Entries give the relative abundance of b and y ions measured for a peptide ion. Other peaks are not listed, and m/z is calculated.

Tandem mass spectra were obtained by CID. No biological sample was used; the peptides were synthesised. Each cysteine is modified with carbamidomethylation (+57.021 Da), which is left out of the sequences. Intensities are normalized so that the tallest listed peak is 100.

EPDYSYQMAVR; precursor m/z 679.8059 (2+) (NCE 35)
274.187 [36] (y2+)
302.665 [3] (y5++)
342.130 [9] (b3+)
345.224 [55] (y3+)
427.713 [2] (y7++)
476.265 [62] (y4+)
505.193 [5] (b4+)
509.245 [14] (y8++)
566.758 [19] (y9++)
592.225 [6] (b5+)
604.324 [73] (y5+)
615.285 [20] (y10++)
755.288 [3] (b6+)
767.387 [83] (y6+)
854.419 [100] (y7+)
883.347 [5] (b7+)
1014.387 [9] (b8+)
1017.482 [8] (y8+)
1085.424 [2] (b9+)
1132.509 [5] (y9+)
1184.493 [5] (b10+)
1229.562 [5] (y10+)

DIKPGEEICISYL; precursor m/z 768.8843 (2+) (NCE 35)
229.118 [1] (b2+)
295.165 [17] (y2+)
357.213 [9] (b3+)
382.197 [18] (y3+)
495.281 [7] (y4+)
578.289 [2] (b10++)
621.805 [3] (b11++)
640.330 [13] (b6+)
654.829 [55] (y11++)
655.312 [46] (y5+)
703.337 [43] (b12++)
711.371 [10] (y12++)
882.457 [31] (b8+)
897.439 [6] (y7+)
1042.487 [15] (b9+)
1155.571 [62] (b10+)
1180.555 [100] (y10+)
1242.604 [35] (b11+)
1308.650 [11] (y11+)
1405.667 [2] (b12+)

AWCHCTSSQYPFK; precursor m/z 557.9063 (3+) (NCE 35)
258.124 [14] (b2+)
294.181 [1] (y2+)
358.126 [1] (b5++)
385.198 [4] (y6++)
391.234 [10] (y3+)
408.649 [8] (b6++)
418.154 [2] (b3+)
428.714 [1] (y7++)
452.165 [8] (b7++)
479.237 [1] (y8++)
495.681 [2] (b8++)
627.782 [8] (y10++)
641.242 [7] (b10++)
682.356 [7] (y5+)
689.769 [7] (b11++)
707.798 [100] (y11++)
763.303 [3] (b12++)
769.388 [19] (y6+)
800.837 [5] (y12++)
816.292 [3] (b6+)
856.420 [11] (y7+)
903.324 [3] (b7+)
1118.414 [1] (b9+)

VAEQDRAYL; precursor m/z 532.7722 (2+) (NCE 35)
171.113 [7] (b2+)
295.165 [34] (y2+)
300.155 [5] (b3+)
366.202 [2] (y3+)
383.198 [1] (y6++)
385.693 [4] (b7++)
428.214 [5] (b4+)
447.719 [16] (y7++)
467.225 [100] (b8++)
483.238 [5] (y8++)
522.303 [5] (y4+)
543.241 [2] (b5+)
637.330 [13] (y5+)
699.342 [7] (b6+)
765.389 [18] (y6+)
770.379 [53] (b7+)
894.432 [25] (y7+)
933.442 [26] (b8+)
965.469 [6] (y8+)

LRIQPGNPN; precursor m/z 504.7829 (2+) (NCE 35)
230.114 [68] (y2+)
270.192 [6] (b2+)
344.156 [3] (y3+)
383.277 [6] (b3+)
390.230 [3] (b7++)
438.756 [10] (b8++)
448.241 [5] (y8++)
498.231 [100] (y5+)
511.335 [97] (b4+)
608.388 [2] (b5+)
626.289 [4] (y6+)
665.409 [4] (b6+)
739.373 [4] (y7+)
779.452 [96] (b7+)

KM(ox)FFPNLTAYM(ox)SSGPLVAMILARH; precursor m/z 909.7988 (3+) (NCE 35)
312.178 [6] (y2+)
383.215 [14] (y3+)
423.206 [6] (b3+)
496.299 [19] (y4+)
512.310 [36] (y9++)
560.837 [11] (y10++)
570.274 [19] (b4+)
589.347 [8] (y11++)
609.383 [22] (y5+)
615.305 [6] (b10++)
632.863 [6] (y12++)
676.379 [8] (y13++)
688.823 [6] (b11++)
732.339 [6] (b12++)
740.424 [31] (y6+)
749.897 [11] (y14++)
775.855 [6] (b13++)
781.370 [11] (b6+)
804.365 [11] (b14++)
811.461 [72] (y7+)
831.429 [19] (y15++)
852.892 [8] (b15++)
866.947 [31] (y16++)
894.454 [28] (b7+)
917.471 [19] (y17++)
958.968 [14] (b17++)
974.013 [3] (y18++)
994.486 [11] (b18++)
995.502 [8] (b8+)
1023.613 [11] (y9+)
1031.035 [6] (y19++)
1060.007 [8] (b19++)
1066.539 [17] (b9+)
1079.561 [100] (y20++)
1116.549 [6] (b20++)
1120.666 [39] (y10+)
1153.095 [31] (y21++)
1173.091 [6] (b21++)
1177.687 [25] (y11+)
1208.609 [3] (b22++)
1226.629 [36] (y22++)
1229.602 [8] (b10+)
1264.719 [19] (y12+)
1286.660 [69] (b23++)
1300.147 [56] (y23++)
1351.751 [14] (y13+)
1376.638 [6] (b11+)
1498.787 [6] (y14+)
1550.702 [6] (b13+)
1607.723 [6] (b14+)
1661.850 [3] (y15+)

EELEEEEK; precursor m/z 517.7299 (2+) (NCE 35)
259.092 [8] (b2+)
276.155 [10] (y2+)
372.177 [7] (b3+)
388.687 [31] (y6++)
405.198 [33] (y3+)
501.219 [2] (b4+)
534.241 [100] (y4+)
663.283 [52] (y5+)
759.304 [1] (b6+)
776.367 [20] (y6+)

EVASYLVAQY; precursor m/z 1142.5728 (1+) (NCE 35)
381.177 [1] (y3+)
480.245 [3] (y4+)
550.251 [4] (b5+)
593.329 [8] (y5+)
663.335 [36] (b6+)
756.393 [6] (y6+)
762.403 [74] (b7+)
833.440 [65] (b8+)
843.425 [5] (y7+)
914.462 [7] (y8+)
961.499 [100] (b9+)

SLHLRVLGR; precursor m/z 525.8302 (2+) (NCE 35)
175.119 [42] (y1+)
201.123 [3] (b2+)
226.137 [16] (b4++)
232.140 [32] (y2+)
300.701 [3] (y5++)
304.187 [6] (b5++)
338.182 [100] (b3+)
345.224 [26] (y3+)
353.722 [19] (b6++)
357.243 [16] (y6++)
410.264 [19] (b7++)
425.772 [58] (y7++)
438.774 [16] (b8++)
444.293 [65] (y4+)
451.266 [35] (b4+)
482.314 [19] (y8++)
600.394 [16] (y5+)
607.367 [39] (b5+)
706.436 [23] (b6+)
713.478 [26] (y6+)
819.520 [42] (b7+)
850.537 [6] (y7+)
876.541 [87] (b8+)

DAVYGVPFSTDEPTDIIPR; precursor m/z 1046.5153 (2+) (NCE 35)
385.256 [4] (y3+)
449.203 [1] (b4+)
498.340 [3] (y4+)
506.225 [8] (b5+)
578.796 [2] (y10++)
605.293 [40] (b6+)
613.367 [1] (y5+)
744.372 [8] (y13++)
793.907 [8] (y14++)
811.467 [12] (y7+)
822.417 [4] (y15++)
849.414 [7] (b8+)
903.949 [14] (y16++)
936.446 [7] (b9+)
940.510 [6] (y8+)
953.483 [4] (y17++)
989.002 [2] (y18++)
1037.494 [16] (b10+)
1055.537 [2] (y9+)
1152.521 [2] (b11+)
1156.584 [5] (y10+)
1243.616 [6] (y11+)
1281.563 [7] (b12+)
1390.685 [2] (y12+)
1487.738 [100] (y13+)
1586.806 [1] (y14+)
1594.691 [1] (b15+)
1643.828 [4] (y15+)
1707.775 [3] (b16+)
1820.859 [6] (b17+)

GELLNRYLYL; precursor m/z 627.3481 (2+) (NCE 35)
295.165 [36] (y2+)
300.155 [4] (b3+)
408.249 [2] (y3+)
413.239 [2] (b4+)
480.269 [8] (b8++)
534.316 [4] (y8++)
561.801 [100] (b9++)
571.313 [5] (y4+)
683.383 [6] (b6+)
727.414 [2] (y5+)
841.457 [9] (y6+)
846.447 [10] (b7+)
954.541 [4] (y7+)
959.531 [68] (b8+)
1067.625 [1] (y8+)
1122.594 [7] (b9+)

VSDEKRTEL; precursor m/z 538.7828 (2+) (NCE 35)
187.108 [5] (b2+)
261.145 [1] (y2+)
302.135 [8] (b3+)
323.698 [6] (y5++)
362.192 [2] (y3+)
388.219 [25] (y6++)
408.714 [4] (b7++)
431.177 [9] (b4+)
445.733 [49] (y7++)
473.235 [49] (b8++)
489.249 [100] (y8++)
518.293 [19] (y4+)
646.388 [28] (y5+)
715.373 [8] (b6+)
775.431 [16] (y6+)
816.421 [4] (b7+)
890.458 [20] (y7+)
977.490 [4] (y8+)

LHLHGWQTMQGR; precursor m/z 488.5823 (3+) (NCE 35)
175.119 [12] (y1+)
180.603 [2] (y3++)
182.621 [4] (b3++)
232.140 [4] (y2+)
246.123 [4] (y4++)
251.150 [16] (b2+)
296.647 [6] (y5++)
360.199 [22] (y3+)
364.234 [4] (b3+)
372.701 [14] (b6++)
436.730 [44] (b7++)
453.716 [6] (y7++)
482.227 [100] (y8++)
501.293 [6] (b4+)
552.774 [6] (b9++)
558.315 [4] (b5+)
592.287 [42] (y5+)
607.298 [20] (y10++)
616.803 [4] (b10++)
675.828 [10] (y11++)
720.346 [10] (y6+)
744.394 [6] (b6+)
872.453 [2] (b7+)
963.447 [2] (y8+)